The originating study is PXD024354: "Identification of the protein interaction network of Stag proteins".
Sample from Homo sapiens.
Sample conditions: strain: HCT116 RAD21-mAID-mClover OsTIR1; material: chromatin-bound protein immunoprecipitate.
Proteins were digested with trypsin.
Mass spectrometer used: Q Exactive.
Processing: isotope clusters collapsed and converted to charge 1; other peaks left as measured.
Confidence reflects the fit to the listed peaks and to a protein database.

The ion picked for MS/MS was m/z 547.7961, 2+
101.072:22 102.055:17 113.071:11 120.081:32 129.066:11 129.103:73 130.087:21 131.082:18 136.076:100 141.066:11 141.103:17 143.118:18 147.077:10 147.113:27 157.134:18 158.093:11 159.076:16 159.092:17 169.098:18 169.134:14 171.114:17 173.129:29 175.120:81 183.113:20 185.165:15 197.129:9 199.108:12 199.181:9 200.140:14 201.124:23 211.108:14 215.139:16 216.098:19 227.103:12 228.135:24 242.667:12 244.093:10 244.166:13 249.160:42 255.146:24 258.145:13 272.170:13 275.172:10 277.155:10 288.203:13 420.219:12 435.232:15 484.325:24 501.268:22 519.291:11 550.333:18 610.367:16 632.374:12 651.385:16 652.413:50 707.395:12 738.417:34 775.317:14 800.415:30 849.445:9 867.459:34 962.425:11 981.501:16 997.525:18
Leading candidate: LNESTYVLR
Match probability: 99%
Modified residues: none; Precursor mass error: +0.8 ppm; Matched intensity: 30%; Bonds covered: 7 of 8; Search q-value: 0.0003; Protein match: 3'-5' exoribonuclease HELZ2 (HELZ2, Q9BYK8); Protein's organism: Homo sapiens; Observed mass: 1093.578 Da
Explained peaks:
102.055	imm. E
136.076	imm. Y
158.093	y1-17
175.120	y1
200.140	a2
211.108	b2-17
228.135	b2
288.203	y2
550.333	y4
651.385	y5
738.417	y6
849.445	y7-18
867.459	y7
981.501	y8